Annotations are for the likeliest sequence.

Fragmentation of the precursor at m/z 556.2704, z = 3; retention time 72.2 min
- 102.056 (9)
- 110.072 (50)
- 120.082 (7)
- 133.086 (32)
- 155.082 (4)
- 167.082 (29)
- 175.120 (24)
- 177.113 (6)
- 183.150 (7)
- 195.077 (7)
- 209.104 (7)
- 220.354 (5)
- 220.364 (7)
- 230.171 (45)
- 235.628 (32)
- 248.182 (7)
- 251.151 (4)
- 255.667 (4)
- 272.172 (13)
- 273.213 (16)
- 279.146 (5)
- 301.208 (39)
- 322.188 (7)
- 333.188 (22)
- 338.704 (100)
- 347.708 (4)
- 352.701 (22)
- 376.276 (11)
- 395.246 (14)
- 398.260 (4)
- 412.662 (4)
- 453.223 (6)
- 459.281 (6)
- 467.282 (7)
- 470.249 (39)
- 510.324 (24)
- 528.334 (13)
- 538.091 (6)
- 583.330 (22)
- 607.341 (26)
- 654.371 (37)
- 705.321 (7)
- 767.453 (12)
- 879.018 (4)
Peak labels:
  175.12 y1
  333.19 y3
  470.25 y4
  235.63 y4++
  583.33 y5
  654.37 y6
  767.45 y7
  301.21 b1
  398.26 b2
  453.22 y4-NH3
  467.28 b3-H3PO4
  705.32 b5-H3PO4
  273.21 a1
  209.10 internal HA
  251.15 internal IH
  322.19 internal AIH
  110.07 imm(H)
  230.17 intact tag
Putative IDs:
#1 (+229.16)-APS(+79.97)AS(+79.97)PLAIHASR (0.99)
Mods: a TMT 6/10/11-plex tag on the N-terminus, phosphorylation on S3 and phosphorylation on S5; Formula: C63[13C]4H114N19[15N]O25P2; Monoisotopic mass: 1665.7844 Da; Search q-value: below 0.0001; Taxon: Mus musculus; Order not shown by the fragments: S3-P6, A11-S12

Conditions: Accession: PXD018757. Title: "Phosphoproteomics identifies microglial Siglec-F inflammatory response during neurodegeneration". Sampled organism(s): Mus musculus. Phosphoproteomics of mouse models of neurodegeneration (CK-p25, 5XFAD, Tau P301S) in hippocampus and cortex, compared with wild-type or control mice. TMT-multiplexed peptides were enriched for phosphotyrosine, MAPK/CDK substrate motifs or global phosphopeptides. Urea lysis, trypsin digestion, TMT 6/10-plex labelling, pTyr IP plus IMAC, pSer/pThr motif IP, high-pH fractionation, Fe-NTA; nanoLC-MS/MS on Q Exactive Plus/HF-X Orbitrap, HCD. The sample: method: TMT labelled, phosphopeptide enrichment, LC-MS/MS. The proteins had been digested by trypsin. Fragmentation was carried out by HCD.